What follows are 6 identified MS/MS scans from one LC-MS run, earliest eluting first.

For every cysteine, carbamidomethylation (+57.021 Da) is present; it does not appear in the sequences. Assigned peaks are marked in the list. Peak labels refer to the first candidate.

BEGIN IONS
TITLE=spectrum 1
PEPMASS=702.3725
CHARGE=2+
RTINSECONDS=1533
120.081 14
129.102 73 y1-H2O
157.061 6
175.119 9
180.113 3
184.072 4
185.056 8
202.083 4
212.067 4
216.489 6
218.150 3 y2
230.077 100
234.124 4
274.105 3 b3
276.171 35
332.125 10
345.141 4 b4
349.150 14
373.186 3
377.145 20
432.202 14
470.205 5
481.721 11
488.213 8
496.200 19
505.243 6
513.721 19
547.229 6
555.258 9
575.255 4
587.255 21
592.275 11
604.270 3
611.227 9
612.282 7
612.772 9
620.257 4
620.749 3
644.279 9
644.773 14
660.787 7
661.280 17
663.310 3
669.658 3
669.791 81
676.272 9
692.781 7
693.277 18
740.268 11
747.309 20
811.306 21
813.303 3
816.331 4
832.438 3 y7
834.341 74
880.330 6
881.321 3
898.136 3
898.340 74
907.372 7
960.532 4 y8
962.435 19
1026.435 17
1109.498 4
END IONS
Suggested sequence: ASDAVKEIKDEAK (90%)
Mass error: +0.1 ppm | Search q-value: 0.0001 | Protein match: Uncharacterized protein (Esi_0020_0173, D8LI03) | Organism: Ectocarpus siliculosus | Residues the ladder does not order: A1-D3, E7-E11, A12-K13

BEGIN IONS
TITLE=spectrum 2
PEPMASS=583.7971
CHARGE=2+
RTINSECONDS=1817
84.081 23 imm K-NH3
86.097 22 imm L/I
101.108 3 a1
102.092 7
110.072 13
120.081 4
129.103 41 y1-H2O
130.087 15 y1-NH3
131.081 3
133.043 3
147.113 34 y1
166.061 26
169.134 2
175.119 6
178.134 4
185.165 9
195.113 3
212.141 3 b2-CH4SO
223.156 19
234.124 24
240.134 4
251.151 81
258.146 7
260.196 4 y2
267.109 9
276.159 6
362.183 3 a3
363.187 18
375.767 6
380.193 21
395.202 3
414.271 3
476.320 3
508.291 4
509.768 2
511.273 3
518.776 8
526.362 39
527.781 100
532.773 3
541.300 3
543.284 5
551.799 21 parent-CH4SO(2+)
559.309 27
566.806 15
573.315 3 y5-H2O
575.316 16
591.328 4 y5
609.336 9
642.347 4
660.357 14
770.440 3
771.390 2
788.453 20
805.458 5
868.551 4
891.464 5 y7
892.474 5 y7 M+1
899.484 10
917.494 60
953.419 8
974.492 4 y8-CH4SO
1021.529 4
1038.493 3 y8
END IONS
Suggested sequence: KM[Oxidation]NWETTLK (90%)
Mass error: -0.4 ppm | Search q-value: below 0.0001 | Protein match: ferredoxin--NADP(+) reductase (Esi_0112_0005, D8LCX8) | Organism: Ectocarpus siliculosus | Residues the ladder does not order: N3-W4, E5-T7

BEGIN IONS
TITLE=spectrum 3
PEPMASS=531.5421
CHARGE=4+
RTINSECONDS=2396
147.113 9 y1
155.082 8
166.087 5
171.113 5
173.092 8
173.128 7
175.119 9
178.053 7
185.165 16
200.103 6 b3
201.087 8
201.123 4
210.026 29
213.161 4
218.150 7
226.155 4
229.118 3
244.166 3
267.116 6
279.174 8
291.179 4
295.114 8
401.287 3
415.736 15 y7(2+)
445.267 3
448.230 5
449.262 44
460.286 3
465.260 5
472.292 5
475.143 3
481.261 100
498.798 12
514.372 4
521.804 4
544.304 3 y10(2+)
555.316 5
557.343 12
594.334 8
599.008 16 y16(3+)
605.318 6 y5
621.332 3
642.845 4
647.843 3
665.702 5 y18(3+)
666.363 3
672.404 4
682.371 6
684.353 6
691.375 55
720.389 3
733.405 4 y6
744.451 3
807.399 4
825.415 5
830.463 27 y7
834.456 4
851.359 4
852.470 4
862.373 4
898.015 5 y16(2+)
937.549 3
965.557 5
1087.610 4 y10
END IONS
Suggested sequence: GAAEPNRQIVGSIPKSEIEK (90%)
Mass error: +0.5 ppm | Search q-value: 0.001 | Protein match: Large ribosomal subunit protein uL11c (rpl11, D1J714) | Organism: Ectocarpus siliculosus | Residues the ladder does not order: G1-A2, P5-V10, G11-I13, S16-E19

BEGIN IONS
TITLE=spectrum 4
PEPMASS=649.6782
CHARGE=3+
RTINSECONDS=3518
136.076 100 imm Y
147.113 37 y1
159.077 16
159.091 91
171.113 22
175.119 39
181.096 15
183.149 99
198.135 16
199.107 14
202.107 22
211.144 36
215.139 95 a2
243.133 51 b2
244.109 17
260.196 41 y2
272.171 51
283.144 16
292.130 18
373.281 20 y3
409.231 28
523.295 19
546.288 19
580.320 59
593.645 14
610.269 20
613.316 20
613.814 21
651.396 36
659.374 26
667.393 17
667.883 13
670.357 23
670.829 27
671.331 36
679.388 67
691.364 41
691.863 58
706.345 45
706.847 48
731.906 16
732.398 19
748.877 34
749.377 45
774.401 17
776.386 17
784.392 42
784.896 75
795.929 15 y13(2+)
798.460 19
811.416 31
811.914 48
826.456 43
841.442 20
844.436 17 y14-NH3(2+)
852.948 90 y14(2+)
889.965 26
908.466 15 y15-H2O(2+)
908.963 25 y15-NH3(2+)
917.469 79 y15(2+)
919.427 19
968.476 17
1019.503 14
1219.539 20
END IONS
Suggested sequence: IENQEGIRNYDEILLK (99%)
Mass error: +1.0 ppm | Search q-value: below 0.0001 | Protein match: Pyruvate kinase (Esi_0349_0012, D7FYR2) | Organism: Ectocarpus siliculosus | Residues the ladder does not order: Q4-I13
Further peaks fit a co-eluting peptide: RTPPAGVFYQGWSATPIANGSLGHDIHHPR [z=5] - 175.119 -> y1, 272.171 -> y2, 409.231 -> y3, 523.295 -> b5, 546.288 -> y4, 580.320 -> b6, 659.374 -> y5, 679.388 -> b7, 774.401 -> y6, 826.456 -> b8, 968.476 -> y8

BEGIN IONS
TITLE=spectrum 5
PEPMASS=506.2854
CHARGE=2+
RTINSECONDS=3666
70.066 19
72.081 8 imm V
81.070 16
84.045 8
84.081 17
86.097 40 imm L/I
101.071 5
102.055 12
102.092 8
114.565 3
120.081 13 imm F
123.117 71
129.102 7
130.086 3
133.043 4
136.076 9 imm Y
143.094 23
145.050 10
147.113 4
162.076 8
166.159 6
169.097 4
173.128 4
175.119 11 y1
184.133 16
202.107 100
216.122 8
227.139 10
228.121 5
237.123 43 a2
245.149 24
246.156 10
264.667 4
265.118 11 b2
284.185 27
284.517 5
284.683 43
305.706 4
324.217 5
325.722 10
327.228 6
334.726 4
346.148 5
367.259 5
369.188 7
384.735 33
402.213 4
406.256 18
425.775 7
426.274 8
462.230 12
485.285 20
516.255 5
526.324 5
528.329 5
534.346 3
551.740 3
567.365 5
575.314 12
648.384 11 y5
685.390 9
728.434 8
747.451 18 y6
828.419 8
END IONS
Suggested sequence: TYVNFLVR (99%)
Mass error: +1.3 ppm | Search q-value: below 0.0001 | Protein match: Uncharacterized protein (Esi_0174_0005, D8LGL1) | Organism: Ectocarpus siliculosus | Residues the ladder does not order: T1-Y2, N4-V7

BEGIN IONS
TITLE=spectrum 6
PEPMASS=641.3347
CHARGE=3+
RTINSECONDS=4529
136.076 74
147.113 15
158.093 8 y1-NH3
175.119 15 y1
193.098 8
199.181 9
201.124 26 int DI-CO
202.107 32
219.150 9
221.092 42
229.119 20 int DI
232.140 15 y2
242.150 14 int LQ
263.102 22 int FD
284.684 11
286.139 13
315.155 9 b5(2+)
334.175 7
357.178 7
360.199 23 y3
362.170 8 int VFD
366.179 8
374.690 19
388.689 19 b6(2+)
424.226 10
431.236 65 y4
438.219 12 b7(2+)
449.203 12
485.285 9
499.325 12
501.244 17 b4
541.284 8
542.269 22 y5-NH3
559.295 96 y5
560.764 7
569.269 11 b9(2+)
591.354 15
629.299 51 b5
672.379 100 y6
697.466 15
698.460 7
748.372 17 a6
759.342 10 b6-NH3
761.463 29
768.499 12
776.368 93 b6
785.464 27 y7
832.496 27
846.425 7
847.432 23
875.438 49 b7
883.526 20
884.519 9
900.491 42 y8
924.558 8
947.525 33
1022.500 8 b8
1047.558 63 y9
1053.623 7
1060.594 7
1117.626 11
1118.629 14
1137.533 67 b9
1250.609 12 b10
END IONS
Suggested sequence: QRTDQFVFDILQAQGR (99%)
Mass error: +0.9 ppm | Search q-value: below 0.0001 | Protein match: NAD(P)-binding domain-containing protein (Esi_0159_0056, D7FLF1) | Organism: Ectocarpus siliculosus | Residues the ladder does not order: Q1-D4
Further peaks fit a co-eluting peptide: YGLDAGLAM[Oxidation]IIK [z=2] - 147.113 -> y1, 221.092 -> b2, 334.175 -> b3, 449.203 -> b4, 591.354 -> y5, 761.463 -> y7, 832.496 -> y8, 947.525 -> y9, 1117.626 -> y11

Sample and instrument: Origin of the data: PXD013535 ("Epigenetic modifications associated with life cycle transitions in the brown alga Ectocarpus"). The analysed material came from Ectocarpus siliculosus. The sample: strain: Ec32; material: histones from isolated nuclei; extract: acid-extracted histones, SDS-PAGE gel band, protease digest. Proteins were digested with trypsin. Acquisition details: instrument Q Exactive HF-X, fragmentation HCD.